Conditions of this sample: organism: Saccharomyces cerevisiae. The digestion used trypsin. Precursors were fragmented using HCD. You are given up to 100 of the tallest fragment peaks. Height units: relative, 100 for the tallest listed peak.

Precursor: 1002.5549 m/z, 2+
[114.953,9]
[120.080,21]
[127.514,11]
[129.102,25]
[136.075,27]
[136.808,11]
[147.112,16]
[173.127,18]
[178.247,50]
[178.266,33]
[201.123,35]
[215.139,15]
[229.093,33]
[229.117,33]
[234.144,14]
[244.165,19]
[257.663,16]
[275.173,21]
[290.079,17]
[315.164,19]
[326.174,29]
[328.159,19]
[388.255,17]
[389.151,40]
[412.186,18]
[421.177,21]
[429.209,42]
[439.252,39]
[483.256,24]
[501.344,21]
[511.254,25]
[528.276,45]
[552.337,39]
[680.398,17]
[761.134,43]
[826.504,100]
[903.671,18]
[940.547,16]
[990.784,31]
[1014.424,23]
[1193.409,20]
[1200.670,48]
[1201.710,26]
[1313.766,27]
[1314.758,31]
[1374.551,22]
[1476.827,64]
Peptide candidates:
- SLNNVYLSSSIPVELIQK (near certain, 99%)
Mods: none | Matched intensity: 59% | Cleavages seen: 11 of 17 | Observed mass: 2003.095 Da
Ions assigned: 129.102 -> y1-H2O, 136.075 -> imm. Y, 147.112 -> y1, 173.127 -> a2, 201.123 -> b2, 229.093 -> NN internal, 229.117 -> VE internal, 275.173 -> y2, 315.164 -> b3, 328.159 -> NNV internal, 388.255 -> y3, 412.186 -> b4-NH3, 429.209 -> b4, 439.252 -> IPVE internal, 501.344 -> y4, 511.254 -> b5-NH3, 528.276 -> b5, 552.337 -> PVELI internal, 680.398 -> PVELIQ internal, 826.504 -> y7, 1200.670 -> y11, 1313.766 -> y12, 1314.758 -> y12 iso1, 1476.827 -> y13